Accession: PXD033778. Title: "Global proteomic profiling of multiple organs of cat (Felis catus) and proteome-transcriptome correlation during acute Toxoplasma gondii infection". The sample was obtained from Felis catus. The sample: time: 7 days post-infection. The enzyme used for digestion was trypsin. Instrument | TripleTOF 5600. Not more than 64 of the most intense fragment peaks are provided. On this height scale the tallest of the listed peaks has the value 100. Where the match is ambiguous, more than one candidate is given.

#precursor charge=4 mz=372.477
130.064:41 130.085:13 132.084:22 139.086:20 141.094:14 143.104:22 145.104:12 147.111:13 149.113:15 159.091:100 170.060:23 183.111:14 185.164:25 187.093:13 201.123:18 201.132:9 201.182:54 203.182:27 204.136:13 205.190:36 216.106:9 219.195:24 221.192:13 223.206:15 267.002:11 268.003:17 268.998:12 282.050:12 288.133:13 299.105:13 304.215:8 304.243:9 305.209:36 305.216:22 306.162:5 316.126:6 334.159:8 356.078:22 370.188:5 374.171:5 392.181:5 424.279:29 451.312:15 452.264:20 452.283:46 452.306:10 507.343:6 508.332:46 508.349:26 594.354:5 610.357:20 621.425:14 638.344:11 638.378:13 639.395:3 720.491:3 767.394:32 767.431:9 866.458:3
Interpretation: (itraq8)-FWEVIGK(itraq8)
Probability correct: 99%
Modifications: an iTRAQ 8-plex tag on the N-terminus and an iTRAQ 8-plex tag on K7 | Elemental formula: C58[13C]14H111N15[15N]2O16 | Monoisotopic mass: 1485.8805 Da | Backbone bonds with an ion: 6 of 6 | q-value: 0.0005 | Protein match: Tubulin beta chain (TUBB1, B5LX42) | Location: 20-26
Peak assignments:
* 159.091 = imm W
* 508.332 = y2
* 452.283 = b1
* 305.209 = whole tag
* 767.394 = b3
* 424.279 = a1
* 610.357 = a2
* 451.312 = y1
* 621.425 = y3
* 638.344 = b2
* 866.458 = b4
* 720.491 = y4